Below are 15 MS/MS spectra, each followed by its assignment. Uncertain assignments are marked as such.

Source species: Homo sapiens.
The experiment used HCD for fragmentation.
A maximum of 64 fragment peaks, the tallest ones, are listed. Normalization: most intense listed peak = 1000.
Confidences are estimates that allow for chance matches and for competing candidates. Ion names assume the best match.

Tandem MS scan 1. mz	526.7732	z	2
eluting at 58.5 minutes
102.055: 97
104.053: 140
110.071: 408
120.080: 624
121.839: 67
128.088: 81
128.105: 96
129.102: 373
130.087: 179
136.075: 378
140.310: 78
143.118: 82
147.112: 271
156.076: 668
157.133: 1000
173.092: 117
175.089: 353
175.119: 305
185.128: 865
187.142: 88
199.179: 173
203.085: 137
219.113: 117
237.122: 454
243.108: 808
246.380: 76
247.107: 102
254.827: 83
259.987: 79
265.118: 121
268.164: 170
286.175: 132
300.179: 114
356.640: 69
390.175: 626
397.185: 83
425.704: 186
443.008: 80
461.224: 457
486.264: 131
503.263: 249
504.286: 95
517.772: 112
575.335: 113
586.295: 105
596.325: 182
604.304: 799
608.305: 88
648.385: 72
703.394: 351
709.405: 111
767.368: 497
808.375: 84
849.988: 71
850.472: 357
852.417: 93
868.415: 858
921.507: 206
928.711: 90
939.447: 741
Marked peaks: Imm-H (110.071), Imm-F (120.080), Imm-Y (136.075), y1 (156.076), a2 (157.133), internal-AT (173.092), b2 (185.128), internal-TY-CO (237.122), y2 (243.108), internal-TY-H2O (247.107), internal-TY (265.118), b3-H2O (268.164), b3 (286.175), y3 (390.175), y7-H2O++ (425.704), y8-H2O++ (461.224), y4 (503.263), precursor-H2O++ (517.772), y5-H2O (586.295), y5 (604.304), y6 (767.368), y7 (868.415), y8 (939.447)
Suggested sequence: IATYTLFSH [confident]
Calculated mass: 1051.5338 Da
Protein: Cadherin-1 (CDH1, P12830)
Precursor neutral mass: 1051.532 Da
Order not fixed by the main ion series: none

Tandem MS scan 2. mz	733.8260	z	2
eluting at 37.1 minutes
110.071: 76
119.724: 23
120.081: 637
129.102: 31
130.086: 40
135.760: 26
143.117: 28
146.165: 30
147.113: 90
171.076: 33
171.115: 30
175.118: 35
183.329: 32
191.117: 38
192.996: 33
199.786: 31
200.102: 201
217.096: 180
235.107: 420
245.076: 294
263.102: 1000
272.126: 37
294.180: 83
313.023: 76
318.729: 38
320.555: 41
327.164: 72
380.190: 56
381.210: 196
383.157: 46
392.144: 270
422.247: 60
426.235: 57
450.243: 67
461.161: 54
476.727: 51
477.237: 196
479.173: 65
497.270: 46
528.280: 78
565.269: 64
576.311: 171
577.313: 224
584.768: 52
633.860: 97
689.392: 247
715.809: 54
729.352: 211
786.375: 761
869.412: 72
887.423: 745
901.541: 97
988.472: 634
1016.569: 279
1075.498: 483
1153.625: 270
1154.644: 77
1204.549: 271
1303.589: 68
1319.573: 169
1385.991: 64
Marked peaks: Imm-F (120.081), y1-H2O (129.102), y1-NH3 (130.086), y1 (147.113), a2 (235.107), internal-DE (245.076), b2 (263.102), y2 (294.180), y3 (381.210), b3 (392.144), b4-H2O (461.161), b4 (479.173), y4 (528.280), y6 (729.352), y7 (786.375), y8-H2O (869.412), y8 (887.423), y9 (988.472), y10 (1075.498), y11 (1204.549), y12 (1319.573)
Suggested sequence: FDESTTGSNFSFK [confident]
Calculated mass: 1465.6361 Da
Precursor neutral mass: 1465.637 Da
Order not fixed by the main ion series: S8-N9

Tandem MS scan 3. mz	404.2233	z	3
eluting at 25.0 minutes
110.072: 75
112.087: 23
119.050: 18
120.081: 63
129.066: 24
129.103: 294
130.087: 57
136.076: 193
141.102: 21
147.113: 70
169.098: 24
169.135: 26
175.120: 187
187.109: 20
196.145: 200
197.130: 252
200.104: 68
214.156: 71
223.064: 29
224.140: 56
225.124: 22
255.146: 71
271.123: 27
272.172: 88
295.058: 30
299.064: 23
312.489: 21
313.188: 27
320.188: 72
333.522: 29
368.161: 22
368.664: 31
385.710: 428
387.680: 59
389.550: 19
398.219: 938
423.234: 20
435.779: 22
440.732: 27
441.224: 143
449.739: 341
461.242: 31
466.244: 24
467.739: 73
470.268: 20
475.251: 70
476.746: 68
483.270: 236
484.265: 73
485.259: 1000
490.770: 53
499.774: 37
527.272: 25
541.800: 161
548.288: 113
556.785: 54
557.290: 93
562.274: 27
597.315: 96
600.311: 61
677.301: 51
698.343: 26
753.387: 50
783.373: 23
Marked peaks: Imm-R-NH3 (112.087), y1 (175.120), internal-AQ (200.104), a2 (214.156), b2-H2O (224.140), b2-NH3 (225.124), y2-NH3 (255.146), y2 (272.172), b3 (313.188), y5++ (320.188), y6++ (385.710), precursor-H2O+++ (398.219), b4-H2O (423.234), y7-NH3++ (441.224), y7++ (449.739), b8-H2O++ (461.242), y4-NH3 (466.244), y8-NH3++ (476.746), y4 (483.270), y8++ (485.259), y9++ (541.800), y6-NH3 (753.387)
Suggested sequence: QLAQMRPNPR [confident]
Calculated mass: 1209.6401 Da
Protein: Polyadenylate-binding protein 4 (PABPC4, Q13310)
Precursor neutral mass: 1209.648 Da
Order not fixed by the main ion series: P7-N8

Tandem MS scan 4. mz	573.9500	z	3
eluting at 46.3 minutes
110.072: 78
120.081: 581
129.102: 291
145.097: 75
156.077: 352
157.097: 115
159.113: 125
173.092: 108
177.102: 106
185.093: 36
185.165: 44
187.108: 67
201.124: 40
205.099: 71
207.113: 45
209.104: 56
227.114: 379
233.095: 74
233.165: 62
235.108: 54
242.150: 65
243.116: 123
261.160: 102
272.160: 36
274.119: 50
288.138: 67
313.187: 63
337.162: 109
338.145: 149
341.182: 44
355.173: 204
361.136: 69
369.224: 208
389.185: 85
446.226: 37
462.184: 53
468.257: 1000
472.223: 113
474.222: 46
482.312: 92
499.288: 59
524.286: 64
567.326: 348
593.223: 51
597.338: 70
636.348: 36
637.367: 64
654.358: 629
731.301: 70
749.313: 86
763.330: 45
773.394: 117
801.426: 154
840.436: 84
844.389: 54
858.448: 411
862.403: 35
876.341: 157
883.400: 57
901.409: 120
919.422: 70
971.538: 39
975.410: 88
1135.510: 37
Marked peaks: Imm-H (110.072), Imm-F (120.081), a2 (129.102), y1 (156.077), b2 (157.097), internal-SV-CO (159.113), internal-GF-CO (177.102), internal-SV (187.108), internal-GF (205.099), internal-FS-CO (207.113), y2-H2O (209.104), y2 (227.114), internal-MT (233.095), internal-FS (235.108), internal-IQ (242.150), b3 (288.138), internal-IQA (313.187), y3-H2O (337.162), y3-NH3 (338.145), y3 (355.173), internal-TGSD (361.136), b4 (389.185), y4 (468.257), b5-H2O (472.223), y5 (567.326), y6-H2O (636.348), y6 (654.358), b8-H2O (731.301), b8 (749.313), y7 (801.426), y8-H2O (840.436), b9-H2O (844.389), y8 (858.448), b9 (862.403), b10-H2O (901.409), b10 (919.422), y9 (971.538), b12-H2O (1135.510)
Suggested sequence: GVMTTGSDIGFSVIQAH [confident]
Calculated mass: 1718.8298 Da
Protein: Nuclear pore membrane glycoprotein 210 (NUP210, Q8TEM1)
Precursor neutral mass: 1718.828 Da
Order not fixed by the main ion series: G1-V2, T5-D8

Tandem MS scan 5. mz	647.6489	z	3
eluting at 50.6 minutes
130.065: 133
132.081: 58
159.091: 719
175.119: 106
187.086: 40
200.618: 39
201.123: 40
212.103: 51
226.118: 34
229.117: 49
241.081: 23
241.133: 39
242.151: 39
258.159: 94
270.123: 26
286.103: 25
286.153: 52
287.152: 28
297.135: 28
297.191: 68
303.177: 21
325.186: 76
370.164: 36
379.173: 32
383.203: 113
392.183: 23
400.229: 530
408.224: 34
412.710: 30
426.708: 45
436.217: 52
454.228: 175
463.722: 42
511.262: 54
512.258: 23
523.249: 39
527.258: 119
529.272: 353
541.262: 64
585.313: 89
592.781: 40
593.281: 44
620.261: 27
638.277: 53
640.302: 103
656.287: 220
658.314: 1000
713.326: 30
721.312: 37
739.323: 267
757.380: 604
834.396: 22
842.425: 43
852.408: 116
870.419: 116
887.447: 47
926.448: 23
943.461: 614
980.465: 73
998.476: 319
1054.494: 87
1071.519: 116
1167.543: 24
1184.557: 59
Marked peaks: Imm-W (159.091), y1 (175.119), y3++ (200.618), internal-VE-CO (201.123), b3 (212.103), internal-PQ (226.118), internal-VE (229.117), internal-LQ (242.151), y2-NH3 (286.153), a4 (297.191), y2 (303.177), b4 (325.186), y3-NH3 (383.203), y3 (400.229), b5-H2O (436.217), b5 (454.228), y7-NH3++ (463.722), y4-H2O (511.262), b6-H2O (523.249), y8-H2O++ (527.258), y4 (529.272), b6 (541.262), b7-H2O (638.277), y5-H2O (640.302), b7 (656.287), y5 (658.314), b8-H2O (739.323), y6 (757.380), a9 (842.425), b9-H2O (852.408), b9 (870.419), y7 (943.461), b10-H2O (980.465), b10 (998.476), y8-NH3 (1054.494), y8 (1071.519), b11 (1184.557)
Suggested sequence: PGGLESDTLQWVEEPQR [confident]
Calculated mass: 1939.9276 Da
Protein: C-type lectin domain family 14 member A (CLEC14A, Q86T13)
Precursor neutral mass: 1939.925 Da
Order not fixed by the main ion series: P1-G3, T8-L9

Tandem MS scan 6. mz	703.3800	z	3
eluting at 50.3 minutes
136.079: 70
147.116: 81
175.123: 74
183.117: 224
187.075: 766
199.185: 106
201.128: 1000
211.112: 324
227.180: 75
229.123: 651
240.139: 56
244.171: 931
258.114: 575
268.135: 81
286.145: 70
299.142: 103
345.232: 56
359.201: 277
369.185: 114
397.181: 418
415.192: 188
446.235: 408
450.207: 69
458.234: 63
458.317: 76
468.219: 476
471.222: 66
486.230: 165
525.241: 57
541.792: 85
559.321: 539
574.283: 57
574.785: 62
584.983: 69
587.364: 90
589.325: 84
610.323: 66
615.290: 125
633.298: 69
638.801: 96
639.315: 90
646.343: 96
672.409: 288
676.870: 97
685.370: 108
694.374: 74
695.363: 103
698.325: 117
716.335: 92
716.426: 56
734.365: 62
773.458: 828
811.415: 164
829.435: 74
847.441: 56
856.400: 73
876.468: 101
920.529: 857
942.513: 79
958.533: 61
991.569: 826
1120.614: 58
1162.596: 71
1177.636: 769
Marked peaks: nothing assigned
Suggested sequence: (+42.01)-EKKFKEVGEAFTILSDPK [possible] or EKKFKEVGEAFTILSDPK(+42.01) [unlikely]
The peaks do not settle the modification site.
Precursor neutral mass: 2107.118 Da

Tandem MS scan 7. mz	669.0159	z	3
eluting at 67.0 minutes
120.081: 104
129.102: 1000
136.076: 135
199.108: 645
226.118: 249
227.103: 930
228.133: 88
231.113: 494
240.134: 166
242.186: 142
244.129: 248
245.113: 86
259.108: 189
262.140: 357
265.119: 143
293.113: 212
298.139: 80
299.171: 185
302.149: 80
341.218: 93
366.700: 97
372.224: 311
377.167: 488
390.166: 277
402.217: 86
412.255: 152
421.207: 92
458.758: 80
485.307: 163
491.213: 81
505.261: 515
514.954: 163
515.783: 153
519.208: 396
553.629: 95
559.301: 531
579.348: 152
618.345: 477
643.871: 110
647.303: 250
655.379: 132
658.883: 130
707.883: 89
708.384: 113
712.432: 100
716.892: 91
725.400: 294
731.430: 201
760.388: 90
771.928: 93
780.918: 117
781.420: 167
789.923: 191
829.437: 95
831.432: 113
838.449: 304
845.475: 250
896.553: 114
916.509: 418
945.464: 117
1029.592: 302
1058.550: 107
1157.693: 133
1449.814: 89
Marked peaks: Imm-F (120.081), Imm-Y (136.076), internal-PE-CO (199.108), internal-PE (227.103), internal-NI (228.133), a2 (231.113), internal-KI (242.186), y2-H2O (244.129), y2-NH3 (245.113), b2 (259.108), y2 (262.140), internal-EY-CO (265.119), internal-EY (293.113), internal-APE (298.139), internal-IAN (299.171), a3 (302.149), internal-NIL (341.218), internal-KDK (372.224), y3 (377.167), internal-PEY (390.166), internal-IANI (412.255), internal-YEK (421.207), y8++ (458.758), internal-LKDK (485.307), y4 (505.261), internal-PEYE (519.208), y14+++ (559.301), y10++ (579.348), y5 (618.345), y11++ (643.871), internal-PEYEK (647.303), y12-NH3++ (716.892), y12++ (725.400), y6 (731.430), internal-PEYEKI (760.388), y13-H2O++ (780.918), y13-H2O++ isotope (781.420), y13++ (789.923), y14-H2O++ (829.437), y14++ (838.449), y7 (845.475), y8 (916.509), y9 (1029.592), y10 (1157.693)
Suggested sequence: (-17.03)-QFAPEYEKIANILKDKD [confident]
Calculated mass: 2004.0204 Da
Protein: Protein disulfide-isomerase A4 (PDIA4, P13667)
Precursor neutral mass: 2004.026 Da
Order not fixed by the main ion series: Q1-F2, K16-D17

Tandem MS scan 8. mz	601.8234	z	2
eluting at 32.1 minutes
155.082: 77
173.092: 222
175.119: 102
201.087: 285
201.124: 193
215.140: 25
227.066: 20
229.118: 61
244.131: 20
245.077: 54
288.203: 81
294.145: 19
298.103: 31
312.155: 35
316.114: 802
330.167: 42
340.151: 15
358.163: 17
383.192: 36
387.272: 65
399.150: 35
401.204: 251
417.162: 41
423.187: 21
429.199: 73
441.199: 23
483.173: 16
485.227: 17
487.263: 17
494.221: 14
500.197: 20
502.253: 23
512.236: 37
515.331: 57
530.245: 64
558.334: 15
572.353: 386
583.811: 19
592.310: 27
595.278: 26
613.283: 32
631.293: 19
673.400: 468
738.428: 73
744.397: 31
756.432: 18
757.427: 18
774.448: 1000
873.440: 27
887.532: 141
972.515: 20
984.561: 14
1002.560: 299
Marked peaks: a2 (173.092), y1 (175.119), b2 (201.087), internal-DI-CO (201.124), internal-IT (215.140), internal-ED-H2O (227.066), internal-DI (229.118), internal-ED (245.077), y2 (288.203), b3-H2O (298.103), internal-DIT-H2O (312.155), b3 (316.114), internal-DIT (330.167), internal-EDI-H2O (340.151), internal-EDI (358.163), y3 (387.272), a4 (401.204), b4 (429.199), a5 (502.253), b5-H2O (512.236), y4 (515.331), b5 (530.245), y5 (572.353), b6-H2O (613.283), b6 (631.293), y6 (673.400), y7-H2O (756.432), y7-NH3 (757.427), y7 (774.448), y8 (887.532), y9 (1002.560)
Suggested sequence: AEDITTGQVLR [confident]
Calculated mass: 1201.6303 Da
Protein: Nuclear pore membrane glycoprotein 210 (NUP210, Q8TEM1)
Precursor neutral mass: 1201.632 Da
Order not fixed by the main ion series: A1-E2

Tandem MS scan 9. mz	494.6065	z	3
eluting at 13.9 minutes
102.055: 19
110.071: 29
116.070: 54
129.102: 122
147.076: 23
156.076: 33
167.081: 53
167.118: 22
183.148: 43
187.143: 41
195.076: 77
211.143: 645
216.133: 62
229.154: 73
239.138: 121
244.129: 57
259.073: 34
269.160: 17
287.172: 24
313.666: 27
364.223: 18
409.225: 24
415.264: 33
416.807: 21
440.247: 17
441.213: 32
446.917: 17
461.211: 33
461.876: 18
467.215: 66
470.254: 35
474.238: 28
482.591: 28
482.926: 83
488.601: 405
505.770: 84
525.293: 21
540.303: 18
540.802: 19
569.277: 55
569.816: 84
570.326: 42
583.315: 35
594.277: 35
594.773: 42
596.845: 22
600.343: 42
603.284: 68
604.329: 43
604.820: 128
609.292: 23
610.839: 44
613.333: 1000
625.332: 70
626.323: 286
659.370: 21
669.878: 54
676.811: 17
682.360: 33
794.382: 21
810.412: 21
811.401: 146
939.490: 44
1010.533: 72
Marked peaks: Imm-E (102.055), a1 (116.070), y1 (147.076), internal-SK (216.133), a2 (229.154), b2-H2O (239.138), y2 (244.129), internal-SKA-H2O (269.160), internal-SKA (287.172), y5++ (313.666), y11+++ (409.225), internal-SKAK (415.264), y12+++ (446.917), y8++ (470.254), precursor-H2O+++ (488.601), y9++ (505.770), y10++ (569.816), y11-H2O++ (604.329), y11-NH3++ (604.820), y5-NH3 (609.292), b11-H2O++ (610.839), y11++ (613.333), y5 (626.323), b12-H2O++ (659.370), y12++ (669.878), y7-NH3 (794.382), y7 (811.401), y8 (939.490), y9 (1010.533)
Suggested sequence: (+42.01)-TISKAKGQPREPQ [confident]
Calculated mass: 1480.7998 Da
Precursor neutral mass: 1480.798 Da
Order not fixed by the main ion series: G7-Q8, P9-E11

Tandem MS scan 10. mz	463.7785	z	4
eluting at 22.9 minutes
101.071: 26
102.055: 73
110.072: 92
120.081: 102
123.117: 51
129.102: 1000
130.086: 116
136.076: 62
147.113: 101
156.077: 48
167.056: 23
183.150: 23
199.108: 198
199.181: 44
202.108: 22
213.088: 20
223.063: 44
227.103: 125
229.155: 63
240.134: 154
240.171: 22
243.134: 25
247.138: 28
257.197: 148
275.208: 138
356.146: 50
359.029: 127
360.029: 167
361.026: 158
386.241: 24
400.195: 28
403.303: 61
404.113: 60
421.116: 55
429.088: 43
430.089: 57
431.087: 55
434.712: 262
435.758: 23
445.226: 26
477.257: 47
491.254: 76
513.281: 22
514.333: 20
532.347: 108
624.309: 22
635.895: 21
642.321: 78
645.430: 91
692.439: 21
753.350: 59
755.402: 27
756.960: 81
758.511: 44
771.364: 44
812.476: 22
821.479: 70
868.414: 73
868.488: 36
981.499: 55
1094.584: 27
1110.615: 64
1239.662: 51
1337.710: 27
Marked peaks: Imm-Q (101.071), Imm-E (102.055), y1-H2O (129.102), y1-NH3 (130.086), y1 (147.113), a2 (183.150), y2-H2O (257.197), y2 (275.208), internal-PEE (356.146), internal-EKK (386.241), internal-QRD (400.195), y3 (403.303), b8++ (491.254), internal-IQRD (513.281), y4-H2O (514.333), y4 (532.347), y10++ (635.895), y5 (645.430), y11++ (692.439), y12++ (756.960), y6 (758.511), y13-H2O++ (812.476), y13++ (821.479), b8 (981.499), b9 (1094.584)
Suggested sequence: LPEEIQRDILLEKKK [confident]
Calculated mass: 1851.0829 Da
Protein: Mannosyl-oligosaccharide 1,2-alpha-mannosidase IA (MAN1A1, P33908)
Precursor neutral mass: 1851.085 Da
Order not fixed by the main ion series: L1-P2, Q6-D8

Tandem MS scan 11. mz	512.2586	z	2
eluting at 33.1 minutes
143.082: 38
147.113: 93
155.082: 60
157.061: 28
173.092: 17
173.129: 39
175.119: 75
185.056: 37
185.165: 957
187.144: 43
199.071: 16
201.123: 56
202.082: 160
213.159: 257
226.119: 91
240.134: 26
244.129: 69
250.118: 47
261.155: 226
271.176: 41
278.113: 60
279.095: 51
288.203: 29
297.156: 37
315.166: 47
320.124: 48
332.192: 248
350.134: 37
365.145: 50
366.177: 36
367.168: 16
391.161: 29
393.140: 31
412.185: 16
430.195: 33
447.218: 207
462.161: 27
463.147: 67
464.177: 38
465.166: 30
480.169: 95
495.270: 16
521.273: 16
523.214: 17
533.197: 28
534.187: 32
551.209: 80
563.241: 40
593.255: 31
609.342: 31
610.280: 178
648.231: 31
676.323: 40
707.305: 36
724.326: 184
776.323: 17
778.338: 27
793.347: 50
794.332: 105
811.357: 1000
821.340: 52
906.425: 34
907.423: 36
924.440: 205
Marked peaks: y1 (147.113), internal-LS-CO (173.129), a2 (185.165), internal-LS (201.123), internal-SN (202.082), b2 (213.159), y2-NH3 (244.129), internal-NY-CO (250.118), y2 (261.155), internal-NY (278.113), internal-YD (279.095), y3-NH3 (315.166), y3 (332.192), internal-YDA (350.134), internal-SNY (365.145), internal-NYD (393.140), y4-NH3 (430.195), y4 (447.218), internal-NYDA (464.177), internal-SNYD (480.169), y5-NH3 (593.255), y5 (610.280), y6-NH3 (707.305), y6 (724.326), y7-H2O (793.347), y7-NH3 (794.332), y7 (811.357), y8-H2O (906.425), y8-H2O isotope (907.423), y8 (924.440)
Suggested sequence: VLSNYDANK [confident]
Calculated mass: 1022.5033 Da
Protein: Epidermal growth factor receptor (EGFR, P00533)
Precursor neutral mass: 1022.503 Da
Order not fixed by the main ion series: none

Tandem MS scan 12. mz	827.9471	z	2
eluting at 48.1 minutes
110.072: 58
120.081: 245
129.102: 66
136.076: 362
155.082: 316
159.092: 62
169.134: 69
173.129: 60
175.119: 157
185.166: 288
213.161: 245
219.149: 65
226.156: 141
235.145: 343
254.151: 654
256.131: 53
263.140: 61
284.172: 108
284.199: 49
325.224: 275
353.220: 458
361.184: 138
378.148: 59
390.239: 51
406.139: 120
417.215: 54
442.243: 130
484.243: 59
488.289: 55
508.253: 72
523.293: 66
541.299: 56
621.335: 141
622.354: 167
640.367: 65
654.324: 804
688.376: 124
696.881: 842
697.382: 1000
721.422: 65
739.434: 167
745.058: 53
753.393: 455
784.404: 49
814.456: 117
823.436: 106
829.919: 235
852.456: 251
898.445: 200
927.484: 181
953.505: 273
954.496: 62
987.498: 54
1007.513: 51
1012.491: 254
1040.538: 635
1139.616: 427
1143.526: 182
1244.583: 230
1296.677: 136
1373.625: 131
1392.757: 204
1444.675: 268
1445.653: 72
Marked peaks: Imm-H (110.072), y1-H2O (129.102), Imm-Y (136.076), a2 (235.145), internal-VPG (254.151), b2 (263.140), y2 (284.172), internal-VPGV (353.220), b4 (417.215), y4 (442.243), internal-PGVVST (541.299), y6 (654.324), y14-NH3++ (688.376), y14++ (696.881), y14++ isotope (697.382), y7 (753.393), y8 (852.456), y9 (953.505), y10 (1040.538), y11 (1139.616), y14 (1392.757)
Suggested sequence: YVPGVVSTVVPDSAHK [confident]
Calculated mass: 1653.8726 Da
Protein: Splicing factor U2AF 65 kDa subunit (U2AF2, P26368)
Precursor neutral mass: 1653.880 Da
Order not fixed by the main ion series: Y1-V2, P3-G4, P11-D12, S13-A14, H15-K16

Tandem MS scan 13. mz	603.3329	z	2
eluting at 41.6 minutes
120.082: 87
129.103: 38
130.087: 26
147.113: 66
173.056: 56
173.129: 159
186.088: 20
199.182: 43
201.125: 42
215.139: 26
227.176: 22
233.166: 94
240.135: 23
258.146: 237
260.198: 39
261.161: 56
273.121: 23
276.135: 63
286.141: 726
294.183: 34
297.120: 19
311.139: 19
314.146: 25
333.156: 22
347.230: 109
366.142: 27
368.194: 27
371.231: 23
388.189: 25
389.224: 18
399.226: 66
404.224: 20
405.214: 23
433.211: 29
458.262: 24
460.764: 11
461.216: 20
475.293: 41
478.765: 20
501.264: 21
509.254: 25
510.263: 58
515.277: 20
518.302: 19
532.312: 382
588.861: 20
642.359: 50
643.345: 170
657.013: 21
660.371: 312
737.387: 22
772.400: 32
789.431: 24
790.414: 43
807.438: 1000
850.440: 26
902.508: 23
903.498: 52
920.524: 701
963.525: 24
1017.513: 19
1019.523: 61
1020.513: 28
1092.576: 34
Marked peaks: Imm-F (120.082), y1-H2O (129.103), y1-NH3 (130.087), y1 (147.113), b2 (173.056), internal-SL-CO (173.129), internal-QG (186.088), internal-II-CO (199.182), internal-SL (201.125), internal-II (227.176), internal-IF-CO (233.166), a3 (258.146), y2 (260.198), internal-IF (261.161), internal-GQS (273.121), internal-FQ (276.135), b3 (286.141), internal-QGQ (314.146), internal-FQG (333.156), y3 (347.230), a4 (371.231), b4 (399.226), y7++ (404.224), y4-NH3 (458.262), y8++ (460.764), internal-FQGQ (461.216), y4 (475.293), y5 (532.312), y6-H2O (642.359), y6-NH3 (643.345), y6 (660.371), y7-H2O (789.431), y7-NH3 (790.414), y7 (807.438), y8-H2O (902.508), y8-NH3 (903.498), y8 (920.524)
Suggested sequence: DGIIFQGQSLK [confident]
Calculated mass: 1204.6452 Da
Protein: Splicing factor U2AF 65 kDa subunit (U2AF2, P26368)
Precursor neutral mass: 1204.651 Da
Order not fixed by the main ion series: D1-G2

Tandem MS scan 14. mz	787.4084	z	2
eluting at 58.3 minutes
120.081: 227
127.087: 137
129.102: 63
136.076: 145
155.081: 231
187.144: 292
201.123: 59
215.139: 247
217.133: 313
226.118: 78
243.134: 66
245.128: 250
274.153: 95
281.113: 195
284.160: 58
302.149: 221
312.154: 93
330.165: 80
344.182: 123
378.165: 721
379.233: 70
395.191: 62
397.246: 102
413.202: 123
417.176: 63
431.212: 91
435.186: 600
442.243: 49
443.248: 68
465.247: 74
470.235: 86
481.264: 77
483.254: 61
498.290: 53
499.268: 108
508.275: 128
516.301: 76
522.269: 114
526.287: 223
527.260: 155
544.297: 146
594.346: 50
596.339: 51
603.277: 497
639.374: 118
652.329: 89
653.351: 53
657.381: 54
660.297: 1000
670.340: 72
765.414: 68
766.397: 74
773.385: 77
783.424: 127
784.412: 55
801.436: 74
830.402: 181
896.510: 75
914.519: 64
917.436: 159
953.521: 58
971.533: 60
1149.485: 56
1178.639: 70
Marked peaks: Imm-F (120.081), internal-GP-CO (127.087), internal-GP (155.081), a2 (187.144), internal-SL (201.123), b2 (215.139), internal-PF-CO (217.133), internal-GPA (226.118), internal-LE (243.134), internal-PF (245.128), y2 (281.113), internal-GPF (302.149), internal-LES-H2O (312.154), internal-LES (330.165), b3 (344.182), y3 (378.165), b4-H2O (413.202), y4-H2O (417.176), b4 (431.212), y4 (435.186), internal-LESL (443.248), internal-PAGPF (470.235), a5 (516.301), b5-H2O (526.287), b5 (544.297), y6 (603.277), b6-H2O (639.374), b6 (657.381), y7 (660.297), y8 (773.385), b8-H2O (783.424), b8 (801.436), y9 (830.402), b9-H2O (896.510), b9 (914.519), y10 (917.436), b10-H2O (953.521), b10 (971.533), b13-H2O (1178.639)
Suggested sequence: TLESLLSGLGPAGPFD [confident]
Calculated mass: 1572.8035 Da
Protein: Sphingomyelin phosphodiesterase (SMPD1, P17405)
Precursor neutral mass: 1572.802 Da
Order not fixed by the main ion series: T1-L2, P11-A12, F15-D16

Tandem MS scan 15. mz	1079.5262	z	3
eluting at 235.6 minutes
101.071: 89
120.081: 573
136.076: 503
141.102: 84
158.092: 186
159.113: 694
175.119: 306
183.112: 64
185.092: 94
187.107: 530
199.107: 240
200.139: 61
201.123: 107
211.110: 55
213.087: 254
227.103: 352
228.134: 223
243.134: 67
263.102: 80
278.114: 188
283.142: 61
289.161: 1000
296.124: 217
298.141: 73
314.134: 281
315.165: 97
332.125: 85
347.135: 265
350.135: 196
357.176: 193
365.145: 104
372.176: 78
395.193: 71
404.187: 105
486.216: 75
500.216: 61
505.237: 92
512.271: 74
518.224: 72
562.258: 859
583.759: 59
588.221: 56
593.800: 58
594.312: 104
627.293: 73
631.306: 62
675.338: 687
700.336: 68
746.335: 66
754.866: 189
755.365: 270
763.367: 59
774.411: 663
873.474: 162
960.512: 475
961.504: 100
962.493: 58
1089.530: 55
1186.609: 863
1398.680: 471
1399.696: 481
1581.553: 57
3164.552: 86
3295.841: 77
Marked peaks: Imm-Q (101.071), Imm-F (120.081), Imm-Y (136.076), y1-NH3 (158.092), a2 (159.113), y1 (175.119), internal-SL-H2O (183.112), internal-PD-CO (185.092), b2 (187.107), internal-PE-CO (199.107), internal-LN-CO (200.139), internal-SL (201.123), internal-PD (213.087), internal-PE (227.103), internal-LN (228.134), internal-LE (243.134), internal-FD (263.102), internal-YN (278.114), y3 (289.161), internal-PES-H2O (296.124), internal-PES (314.134), internal-SLN (315.165), internal-FDS-H2O (332.125), internal-YNS-H2O (347.135), internal-FDS (350.135), internal-NLE (357.176), internal-YNS (365.145), internal-LEE (372.176), y4 (404.187), internal-NLEE (486.216), y5 (505.237), internal-PESVV (512.271), b5-H2O (518.224), y6 (562.258), y12++ (593.800), b6-H2O (631.306), y7 (675.338), b7-NH3 (746.335), y15-H2O++ (754.866), y15-NH3++ (755.365), b7 (763.367), y8 (774.411), y9 (873.474), y10 (960.512), y12 (1186.609), y14 (1398.680)
Suggested sequence: SVFDSLNLEEIYNSVQPDPESVVLGTDGGR [probable]
Calculated mass: 3235.5521 Da
Protein: SEC23-interacting protein (SEC23IP, Q9Y6Y8)
Precursor neutral mass: 3235.557 Da
Order not fixed by the main ion series: S1-V2, F3-N7, L8-Q16, P17-D18, P19-E20